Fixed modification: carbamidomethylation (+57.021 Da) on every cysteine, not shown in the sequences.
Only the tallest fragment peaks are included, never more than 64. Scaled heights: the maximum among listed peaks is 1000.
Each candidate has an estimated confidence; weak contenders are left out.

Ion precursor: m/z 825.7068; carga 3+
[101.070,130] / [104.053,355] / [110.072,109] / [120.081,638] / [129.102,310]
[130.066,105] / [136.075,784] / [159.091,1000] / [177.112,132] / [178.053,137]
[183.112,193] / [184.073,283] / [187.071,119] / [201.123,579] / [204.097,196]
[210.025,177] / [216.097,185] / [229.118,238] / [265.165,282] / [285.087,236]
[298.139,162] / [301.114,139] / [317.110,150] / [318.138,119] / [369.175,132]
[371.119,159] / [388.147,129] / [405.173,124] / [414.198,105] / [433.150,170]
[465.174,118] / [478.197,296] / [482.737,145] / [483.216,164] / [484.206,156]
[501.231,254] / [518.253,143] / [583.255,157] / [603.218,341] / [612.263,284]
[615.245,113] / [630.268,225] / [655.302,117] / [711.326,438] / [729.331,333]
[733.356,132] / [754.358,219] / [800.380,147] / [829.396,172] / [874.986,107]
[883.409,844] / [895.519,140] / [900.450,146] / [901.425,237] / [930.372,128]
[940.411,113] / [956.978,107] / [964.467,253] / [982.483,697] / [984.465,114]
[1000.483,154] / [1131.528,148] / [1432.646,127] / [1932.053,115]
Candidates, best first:
1) EVSADQVATVMWDYFSQLSNNA | 0.99
Calculated monoisotopic mass: 2474.1060 Da
Share of listed intensity explained: 65%
Bond coverage: 13 of 21
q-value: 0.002
Measured neutral mass: 2474.099 Da
Residues whose order the peaks leave open: E1-V2, S3-Q6, W12-D13, Y14-F15, S16-Q17, N21-A22
Peak labels:
- immonium Q, 101.070
- immonium M, 104.053
- immonium F, 120.081
- immonium Y, 136.075
- immonium W, 159.091
- y2-NH3, 187.071
- a2, 201.123
- y2, 204.097
- internal SQ, 216.097
- b2, 229.118
- b3-H2O, 298.139
- y3-NH3, 301.114
- y3, 318.138
- b4-H2O, 369.175
- y4-NH3, 388.147
- y4, 405.173
- internal ADQV, 414.198
- internal MWD, 433.150
- internal WDY, 465.174
- b5-H2O, 484.206
- y5-NH3, 501.231
- y5, 518.253
- b6-H2O, 612.263
- b6, 630.268
- b7-H2O, 711.326
- b7, 729.331
- y7, 733.356
- b8, 800.380
- b9-H2O, 883.409
- b9, 901.425
- b10-H2O, 982.483
- b10, 1000.483
- b11, 1131.528
- b13, 1432.646

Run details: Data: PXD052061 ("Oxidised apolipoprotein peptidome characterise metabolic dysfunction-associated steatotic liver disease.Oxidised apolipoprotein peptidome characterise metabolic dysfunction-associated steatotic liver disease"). Source species: Homo sapiens. The sample: material: serum. No protease was used to prepare these peptides. Which instrument? Q Exactive.